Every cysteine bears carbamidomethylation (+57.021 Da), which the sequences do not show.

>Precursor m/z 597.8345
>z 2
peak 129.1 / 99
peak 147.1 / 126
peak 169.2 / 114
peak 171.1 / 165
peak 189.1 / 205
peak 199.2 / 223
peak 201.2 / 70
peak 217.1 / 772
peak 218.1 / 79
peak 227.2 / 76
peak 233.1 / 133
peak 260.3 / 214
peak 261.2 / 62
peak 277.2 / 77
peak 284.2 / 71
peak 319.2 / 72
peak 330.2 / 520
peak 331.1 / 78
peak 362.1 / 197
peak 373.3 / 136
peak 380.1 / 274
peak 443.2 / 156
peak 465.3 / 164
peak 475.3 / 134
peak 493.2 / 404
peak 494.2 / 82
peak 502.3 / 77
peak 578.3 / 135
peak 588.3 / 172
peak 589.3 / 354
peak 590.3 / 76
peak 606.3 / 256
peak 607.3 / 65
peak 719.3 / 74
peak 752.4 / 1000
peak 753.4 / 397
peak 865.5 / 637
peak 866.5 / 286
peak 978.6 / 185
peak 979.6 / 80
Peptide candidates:
1. TDIIYSEIIK, probability 0.99
Modified residues: none | Elemental formula: C55H91N11O18 | Monoisotopic mass: 1193.6544 Da | Error: +0.1 ppm | Cleavages seen: 8 of 9 | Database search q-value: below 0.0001 | Organism: Trichodesmium erythraeum
Fragment ions: 752.4 -> y6 | 217.1 -> b2 | 865.5 -> y7 | 330.2 -> b3 | 753.4 -> y6 13C | 589.3 -> y5 | 866.5 -> y7 13C | 606.3 -> b5 | 260.3 -> y2 | 189.1 -> a2 | 978.6 -> y8 | 588.3 -> b5-18 | 443.2 -> b4 | 373.3 -> y3 | 578.3 -> a5 | 147.1 -> y1 | 129.1 -> y1-18 | 979.6 -> y8 13C | 502.3 -> y4 | 590.3 -> y5 13C | 607.3 -> b5 13C

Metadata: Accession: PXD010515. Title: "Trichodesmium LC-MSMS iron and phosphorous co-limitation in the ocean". The sample material stems from Trichodesmium erythraeum IMS101. Digestion protease: trypsin. The instrument was Orbitrap Fusion. Expect fragment mass errors of up to 0.5 m/z.